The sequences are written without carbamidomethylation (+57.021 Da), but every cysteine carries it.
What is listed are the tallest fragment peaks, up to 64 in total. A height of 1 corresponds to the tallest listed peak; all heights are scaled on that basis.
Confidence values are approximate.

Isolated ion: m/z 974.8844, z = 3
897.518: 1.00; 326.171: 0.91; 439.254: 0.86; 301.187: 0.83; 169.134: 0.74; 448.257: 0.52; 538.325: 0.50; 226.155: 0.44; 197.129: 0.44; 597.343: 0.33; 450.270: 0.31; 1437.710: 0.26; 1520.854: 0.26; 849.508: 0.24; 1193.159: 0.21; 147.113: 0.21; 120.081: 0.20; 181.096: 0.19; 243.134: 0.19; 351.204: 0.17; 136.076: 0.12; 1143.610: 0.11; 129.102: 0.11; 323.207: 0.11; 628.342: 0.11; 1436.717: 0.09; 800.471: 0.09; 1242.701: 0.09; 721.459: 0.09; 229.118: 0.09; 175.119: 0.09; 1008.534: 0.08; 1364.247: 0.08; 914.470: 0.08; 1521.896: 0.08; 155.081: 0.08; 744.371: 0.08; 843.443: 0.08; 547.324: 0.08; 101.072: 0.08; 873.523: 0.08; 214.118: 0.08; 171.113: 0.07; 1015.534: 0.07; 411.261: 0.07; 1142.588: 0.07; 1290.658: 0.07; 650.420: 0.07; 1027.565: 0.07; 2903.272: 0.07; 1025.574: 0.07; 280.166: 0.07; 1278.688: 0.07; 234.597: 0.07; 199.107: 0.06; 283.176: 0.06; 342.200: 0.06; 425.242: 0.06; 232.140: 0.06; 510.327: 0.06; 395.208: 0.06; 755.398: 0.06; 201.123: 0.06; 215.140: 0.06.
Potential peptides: {"PVELVVTEFYPKPTLLAQPGPVVFPGK": "near certain, 99%"}
Elemental formula: C142H220N30O36 | Calculated mass: 2921.6307 Da | Cleavages seen: 12 of 26 | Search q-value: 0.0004 | Neutral mass: 2921.631 Da
Peaks accounted for:
101.072 immonium Q
120.081 immonium F
129.102 y1-18
136.076 immonium Y
147.113 y1
155.081 internal-PG
169.134 a2
171.113 internal-PT-28
181.096 internal-PT-18
197.129 b2
199.107 internal-PT
201.123 internal-VT
215.140 internal-TL
226.155 internal-PK
229.118 internal-VE
243.134 internal-EL
283.176 y3-18
301.187 y3
323.207 internal-PKP
326.171 b3
342.200 internal-VEL
351.204 internal-PGPV
411.261 a4
439.254 b4
448.257 y4
450.270 internal-PGPVV
510.327 a5
538.325 b5
547.324 y5
597.343 internal-PGPVVF
650.420 internal-PKPTLL
800.471 y8
873.523 y17(2+)
897.518 y9
1025.574 y10
1193.159 y22(2+)
1242.701 y23(2+)

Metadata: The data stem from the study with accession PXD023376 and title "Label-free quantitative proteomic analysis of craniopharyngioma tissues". The sample material stems from Homo sapiens. Frozen tumor tissue digested with trypsin; label-free nanoLC-MS/MS on Ultimate 3000 RSLC with EASY-Spray C18 50 cm column coupled to Q Exactive Plus, data-dependent top-15 HCD acquisition. The sample: material: tumor tissue; clinical group: adamantinomatous craniopharyngioma. The digest was prepared with trypsin. Recorded with HCD fragmentation (instrument: Q Exactive Plus).